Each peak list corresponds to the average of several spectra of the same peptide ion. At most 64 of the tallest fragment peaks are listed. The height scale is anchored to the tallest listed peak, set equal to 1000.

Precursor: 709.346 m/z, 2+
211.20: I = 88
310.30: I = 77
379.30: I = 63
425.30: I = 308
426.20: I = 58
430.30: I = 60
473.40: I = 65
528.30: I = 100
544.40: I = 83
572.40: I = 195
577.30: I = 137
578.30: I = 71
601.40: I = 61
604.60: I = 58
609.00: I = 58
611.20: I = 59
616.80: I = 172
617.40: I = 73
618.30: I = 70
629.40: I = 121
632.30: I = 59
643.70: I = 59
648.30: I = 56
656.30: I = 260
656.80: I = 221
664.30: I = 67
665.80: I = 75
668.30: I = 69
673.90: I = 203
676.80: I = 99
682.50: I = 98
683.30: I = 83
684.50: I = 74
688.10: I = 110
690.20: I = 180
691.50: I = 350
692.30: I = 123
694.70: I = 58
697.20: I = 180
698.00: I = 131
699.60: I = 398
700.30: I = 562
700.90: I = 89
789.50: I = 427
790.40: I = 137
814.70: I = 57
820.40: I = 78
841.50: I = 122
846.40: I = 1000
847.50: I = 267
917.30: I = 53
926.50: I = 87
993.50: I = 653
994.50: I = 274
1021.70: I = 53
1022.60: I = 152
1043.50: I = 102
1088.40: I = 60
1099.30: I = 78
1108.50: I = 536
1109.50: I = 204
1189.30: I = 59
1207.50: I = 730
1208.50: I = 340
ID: PIVDFGPDEETAK
Confidence: 0.99
Mods: none
Calculated mass: 1416.6773 Da
Bonds covered: 7 of 12
Residues whose order the peaks leave open: P1-I2, E9-K13
Ions assigned: 211.20: b2; 310.30: b3; 425.30: b4; 426.20: b4 iso1; 430.30: y4-H2O; 544.40: a5; 572.40: b5; 577.30: y5; 601.40: a6; 629.40: b6; 692.30: y6; 700.30: p-H2O++; 789.50: y7; 790.40: y7 iso1; 841.50: b8; 846.40: y8; 847.50: y8 iso1; 993.50: y9; 994.50: y9 iso1; 1108.50: y10; 1109.50: y10 iso1; 1207.50: y11; 1208.50: y11 iso1

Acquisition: The material is from Schizosaccharomyces pombe. Fragmentation technique: CID. Fragments were measured at unit resolution, so match them within 0.5 m/z.